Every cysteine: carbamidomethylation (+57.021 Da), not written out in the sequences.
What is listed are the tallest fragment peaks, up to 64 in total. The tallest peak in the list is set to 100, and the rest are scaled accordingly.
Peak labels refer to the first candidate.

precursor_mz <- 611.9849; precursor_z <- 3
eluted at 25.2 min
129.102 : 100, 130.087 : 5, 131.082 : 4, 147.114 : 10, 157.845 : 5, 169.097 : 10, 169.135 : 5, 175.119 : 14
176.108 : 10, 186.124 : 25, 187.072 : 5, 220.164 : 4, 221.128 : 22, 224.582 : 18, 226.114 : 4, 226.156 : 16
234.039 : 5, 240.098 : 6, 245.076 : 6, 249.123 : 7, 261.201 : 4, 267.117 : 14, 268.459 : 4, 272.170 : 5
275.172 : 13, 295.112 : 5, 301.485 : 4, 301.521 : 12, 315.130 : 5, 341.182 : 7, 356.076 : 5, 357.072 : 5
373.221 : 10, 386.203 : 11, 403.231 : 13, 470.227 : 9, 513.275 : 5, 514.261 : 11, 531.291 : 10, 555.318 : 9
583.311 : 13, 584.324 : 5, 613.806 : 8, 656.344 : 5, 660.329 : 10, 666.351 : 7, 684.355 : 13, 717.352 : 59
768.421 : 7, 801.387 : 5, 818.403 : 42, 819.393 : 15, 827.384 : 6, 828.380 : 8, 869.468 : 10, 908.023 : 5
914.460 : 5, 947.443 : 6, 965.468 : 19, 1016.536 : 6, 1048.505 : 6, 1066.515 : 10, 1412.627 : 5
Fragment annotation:
- 129.102: y1-H2O
- 130.087: y1-NH3
- 147.114: y1
- 169.097: b2-NH3
- 186.124: b2
- 187.072: GE internal
- 221.128: TF-CO internal
- 226.156: KP internal
- 245.076: DE internal
- 249.123: TF internal
- 275.172: y3
- 315.130: GEQ internal
- 341.182: PKD internal
- 386.203: y4-NH3
- 403.231: y4
- 470.227: PKDE internal
- 514.261: y5-NH3
- 531.291: y5
- 583.311: PKDEI internal
- 660.329: y6
- 684.355: PKDEIT internal
- 717.352: y7
- 768.421: b7
- 801.387: y8-NH3
- 818.403: y8
- 869.468: b8
- 947.443: y9-H2O
- 965.468: y9
- 1016.536: b9
- 1048.505: y10-H2O
- 1066.515: y10
Sequences that fit:
1) GKPKDEITFTGEQQGAK	confident
PTMs: none
Formula: C79H128N22O28
Monoisotopic mass: 1832.9268 Da
Error: +3.3 ppm
Backbone bonds with an ion: 10 of 16
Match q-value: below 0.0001
Neutral mass: 1832.933 Da
Residues the ladder does not order: G1-K2, P3-I7, G15-A16

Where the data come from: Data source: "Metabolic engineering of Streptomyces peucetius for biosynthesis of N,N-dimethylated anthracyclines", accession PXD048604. Sampled organism(s): Streptomyces peucetius subsp. caesius. enzyme=trypsin. Setup: Q Exactive HF, HCD.